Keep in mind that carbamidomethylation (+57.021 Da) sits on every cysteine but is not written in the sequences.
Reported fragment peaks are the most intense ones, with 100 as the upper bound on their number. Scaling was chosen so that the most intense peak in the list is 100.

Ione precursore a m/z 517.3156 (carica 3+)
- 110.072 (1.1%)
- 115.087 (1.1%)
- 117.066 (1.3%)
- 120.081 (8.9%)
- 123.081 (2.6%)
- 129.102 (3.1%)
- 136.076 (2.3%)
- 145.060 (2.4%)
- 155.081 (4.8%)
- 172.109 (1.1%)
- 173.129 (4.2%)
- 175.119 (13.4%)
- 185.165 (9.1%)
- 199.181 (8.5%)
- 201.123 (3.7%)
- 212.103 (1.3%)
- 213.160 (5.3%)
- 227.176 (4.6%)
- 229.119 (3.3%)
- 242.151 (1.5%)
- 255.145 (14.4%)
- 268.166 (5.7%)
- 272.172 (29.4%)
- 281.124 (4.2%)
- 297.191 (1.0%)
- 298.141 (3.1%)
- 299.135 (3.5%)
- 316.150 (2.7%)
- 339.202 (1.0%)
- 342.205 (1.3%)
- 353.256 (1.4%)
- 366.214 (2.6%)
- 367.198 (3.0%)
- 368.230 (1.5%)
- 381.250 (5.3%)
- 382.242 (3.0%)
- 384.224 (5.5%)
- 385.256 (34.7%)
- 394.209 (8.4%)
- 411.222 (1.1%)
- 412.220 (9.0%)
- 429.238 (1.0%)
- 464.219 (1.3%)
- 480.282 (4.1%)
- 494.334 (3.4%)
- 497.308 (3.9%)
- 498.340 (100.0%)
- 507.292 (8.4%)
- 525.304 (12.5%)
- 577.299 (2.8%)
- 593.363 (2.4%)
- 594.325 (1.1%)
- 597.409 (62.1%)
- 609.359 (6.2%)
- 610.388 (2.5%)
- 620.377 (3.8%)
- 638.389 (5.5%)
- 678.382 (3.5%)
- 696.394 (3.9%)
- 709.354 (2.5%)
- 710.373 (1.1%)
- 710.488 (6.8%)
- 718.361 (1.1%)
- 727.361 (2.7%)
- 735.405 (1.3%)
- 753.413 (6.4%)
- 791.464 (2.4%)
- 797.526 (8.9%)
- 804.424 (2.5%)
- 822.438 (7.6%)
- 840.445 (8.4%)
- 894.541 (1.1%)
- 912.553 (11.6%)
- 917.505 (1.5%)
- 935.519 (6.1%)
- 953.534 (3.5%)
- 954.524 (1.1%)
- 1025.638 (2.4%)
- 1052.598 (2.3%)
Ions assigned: {"y1 +R": 175.119, "y2 +P": 272.172, "y3 +L": 385.256, "y4 +L": 498.340, "y5 +V": 597.409, "y6 +L": 710.488, "y7 +S": 797.526, "y8 +D": 912.553, "y9 +I": 1025.638, "b2 +SG": 145.060, "b4 +PG": 299.135, "b5 +L": 412.220, "b6 +L": 525.304, "b7 +I": 638.389, "b8 +D": 753.413, "b9 +S": 840.445, "b10 +L": 953.534, "b11 +V": 1052.598, "y2-NH3": 255.145, "y3-NH3": 368.230, "y8-H2O": 894.541, "b4-H2O": 281.124, "b5-H2O": 394.209, "b6-H2O": 507.292, "b7-H2O": 620.377, "b8-H2O": 735.405, "b9-H2O": 822.438, "b10-H2O": 935.519, "a2": 117.066, "a5": 384.224, "a6": 497.308, "a7": 610.388, "internal-GP": 155.081, "internal-SL-CO": 173.129, "internal-LV-CO": 185.165, "internal-LL-CO": 199.181, "internal-SL": 201.123, "internal-GPG": 212.103, "internal-LV": 213.160, "internal-LL": 227.176, "internal-ID": 229.119, "internal-PGL": 268.166, "internal-IDS-H2O": 298.141, "internal-IDS": 316.150, "internal-LID": 342.205, "internal-PGLL": 381.250, "internal-LIDS": 429.238, "internal-PGLLI": 494.334, "internal-PGLLID": 609.359}
Top candidate: SGPGLLIDSLVLLPR
Match confidence: confident
Calculated mass: 1548.9239 Da; Share of listed intensity explained: 87%; Bond coverage: 12 of 14; Protein match: Laminin subunit beta-2 (LAMB2, P55268); Protein positions: 709-723; Protein's organism: Homo sapiens; Stretches of unproven order: S1-G2, P3-G4

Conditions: The material is from Homo sapiens. The sample: material: lung tissue; clinical group: adjacent non-malignant lung tissue; method: nanoLC-MS/MS, Q Exactive Plus, data-dependent, label-free. The data were collected using HCD fragmentation.